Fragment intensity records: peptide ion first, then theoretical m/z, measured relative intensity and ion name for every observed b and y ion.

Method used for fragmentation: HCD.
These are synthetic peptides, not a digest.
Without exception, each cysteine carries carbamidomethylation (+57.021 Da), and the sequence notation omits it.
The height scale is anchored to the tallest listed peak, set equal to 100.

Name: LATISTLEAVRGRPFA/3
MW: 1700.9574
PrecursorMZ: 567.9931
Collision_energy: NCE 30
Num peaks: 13
185.128 24 b2
237.123 1 y2
286.176 17 b3
334.176 1 y3
437.256 2 y8²⁺
486.292 2 b5
501.778 2 y9²⁺
558.320 6 y10²⁺
608.844 31 y11²⁺
652.359 100 y12²⁺
708.902 31 y13²⁺
759.425 81 y14²⁺
794.944 33 y15²⁺

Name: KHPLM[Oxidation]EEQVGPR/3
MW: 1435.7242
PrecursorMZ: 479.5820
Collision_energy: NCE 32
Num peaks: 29
136.589 1 y2²⁺
165.100 1 y3²⁺
175.119 12 y1
214.634 2 y4²⁺
238.653 2 b4²⁺
266.161 32 b2
272.172 12 y2
278.664 1 y5²⁺
312.170 20 b5²⁺
329.193 100 y3
363.214 3 b3
376.692 9 b6²⁺
428.262 81 y4
441.213 15 b7²⁺
476.298 12 b4
481.224 2 y8²⁺
505.242 10 b8²⁺
537.766 3 y9²⁺
556.320 64 y5
586.292 15 y10²⁺
623.333 8 b5
654.822 1 y11²⁺
685.363 17 y6
752.376 8 b6
814.405 20 y7
881.419 8 b7
961.441 7 y8
1009.477 6 b8
1074.525 2 y9

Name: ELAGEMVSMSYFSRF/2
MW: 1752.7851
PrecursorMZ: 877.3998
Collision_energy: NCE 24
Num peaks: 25
243.134 22 b2
314.171 8 b3
322.187 5 y2
371.193 4 b4
409.219 13 y3
500.235 16 b5
556.288 20 y4
627.786 1 y10²⁺
631.276 14 b6
719.351 14 y5
730.344 16 b7
756.336 5 y13²⁺
794.860 2 b14²⁺
806.383 35 y6
812.879 2 y14²⁺
817.376 4 b8
937.424 23 y7
948.417 2 b9
1024.456 100 y8
1035.448 1 b10
1123.524 43 y9
1254.565 34 y10
1383.607 7 y11
1440.629 19 y12
1511.666 12 y13

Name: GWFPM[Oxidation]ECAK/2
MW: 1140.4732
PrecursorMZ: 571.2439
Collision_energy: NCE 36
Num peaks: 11
147.113 5 y1
218.150 3 y2
244.108 100 b2
376.159 42 y6²⁺
378.181 15 y3
391.176 1 b3
449.694 5 y7²⁺
507.223 15 y4
654.259 13 y5
751.311 53 y6
898.380 14 y7

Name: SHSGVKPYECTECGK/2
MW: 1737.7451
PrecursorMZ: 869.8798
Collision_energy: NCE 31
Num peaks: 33
147.113 5 y1
204.134 13 y2
225.098 58 b2
312.130 22 b3
364.165 35 y3
369.152 15 b4
468.220 53 b5
493.208 8 y4
572.226 2 y9²⁺
594.255 6 y5
596.315 21 b6
636.273 3 y10²⁺
688.301 5 b12²⁺
693.368 2 b7
714.318 3 y12²⁺
754.286 14 y6
757.834 27 y13²⁺
768.316 5 b13²⁺
826.364 10 y14²⁺
856.431 3 b8
883.328 8 y7
985.474 8 b9
1046.392 4 y8
1143.445 100 y9
1145.504 3 b10
1246.552 2 b11
1271.539 33 y10
1370.608 4 y11
1375.595 13 b12
1427.629 17 y12
1514.661 23 y13
1535.625 4 b13
1592.647 2 b14

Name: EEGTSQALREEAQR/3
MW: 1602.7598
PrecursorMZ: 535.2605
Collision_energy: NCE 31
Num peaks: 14
175.119 14 y1
259.092 7 b2
374.215 7 y3
394.704 14 y6²⁺
451.246 17 y7²⁺
486.765 37 y8²⁺
550.794 35 y9²⁺
594.310 83 y10²⁺
632.300 11 y5
644.834 15 y11²⁺
651.302 19 b12²⁺
673.345 100 y12²⁺
737.866 10 y13²⁺
972.474 10 b9

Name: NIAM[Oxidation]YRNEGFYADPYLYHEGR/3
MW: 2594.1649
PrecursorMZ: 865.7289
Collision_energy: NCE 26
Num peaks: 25
228.134 14 b2
232.140 5 y2
361.183 6 y3
387.698 4 y6²⁺
498.242 19 y4
517.756 100 y8²⁺
533.243 7 b9²⁺
575.270 21 y9²⁺
606.777 6 b10²⁺
609.270 4 b5
661.305 21 y5
688.309 6 b11²⁺
692.320 7 y11²⁺
723.827 5 b12²⁺
774.389 18 y6
781.341 14 b13²⁺
911.399 4 b15²⁺
937.453 7 y7
1034.505 79 y8
1065.478 4 b9
1149.532 27 y9
1184.526 54 y19²⁺
1212.547 29 b10
1220.569 16 y10
1561.674 32 b13

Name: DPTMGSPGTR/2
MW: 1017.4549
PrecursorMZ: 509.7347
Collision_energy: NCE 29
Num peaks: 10
175.119 11 y1
213.087 18 b2
314.135 32 b3
430.241 27 y4
452.221 13 y9²⁺
517.273 15 y5
574.294 100 y6
589.229 3 b6
705.335 58 y7
806.383 39 y8

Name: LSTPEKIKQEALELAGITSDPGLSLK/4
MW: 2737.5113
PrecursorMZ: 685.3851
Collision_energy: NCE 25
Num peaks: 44
147.113 3 y1
201.123 4 b2
260.197 2 y2
302.171 1 b3
307.697 21 y6²⁺
347.229 7 y3
365.211 3 y7²⁺
408.727 3 y8²⁺
409.231 1 b11³⁺
459.251 31 y9²⁺
460.313 1 y4
489.940 2 b13³⁺
515.793 4 y10²⁺
517.334 3 y5
527.635 5 b14³⁺
544.303 2 y11²⁺
551.314 7 b15³⁺
570.321 9 b16³⁺
577.824 1 b10²⁺
579.822 2 y12²⁺
608.016 2 b17³⁺
613.343 1 b11²⁺
614.387 77 y6
636.364 6 y13²⁺
641.698 35 b18³⁺
656.361 2 b6
669.885 3 b12²⁺
729.414 25 y7
734.406 15 b13²⁺
760.409 1 b22³⁺
769.445 3 b7
790.948 18 b14²⁺
816.446 47 y8
826.467 16 b15²⁺
854.978 100 b16²⁺
897.540 5 b8
911.520 33 b17²⁺
917.494 59 y9
962.044 3 b18²⁺
1030.578 2 y10
1063.073 4 b20²⁺
1087.599 8 y11
1140.110 1 b22²⁺
1158.636 1 y12

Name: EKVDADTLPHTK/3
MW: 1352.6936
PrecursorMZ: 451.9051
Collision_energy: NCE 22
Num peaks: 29
147.113 2 y1
241.640 16 y4²⁺
248.160 4 y2
258.145 1 b2
298.182 3 y5²⁺
329.656 2 b6²⁺
348.706 7 y6²⁺
357.213 1 b3
380.180 5 b7²⁺
385.219 3 y3
406.219 2 y7²⁺
436.722 1 b8²⁺
441.738 2 y8²⁺
472.240 1 b4
482.272 100 y4
499.251 5 y9²⁺
543.277 1 b5
548.785 10 y10²⁺
553.777 2 b10²⁺
595.356 7 y5
604.301 3 b11²⁺
612.833 1 y11²⁺
658.304 7 b6
696.404 6 y6
759.352 25 b7
811.431 2 y7
872.436 3 b8
882.468 1 y8
997.495 1 y9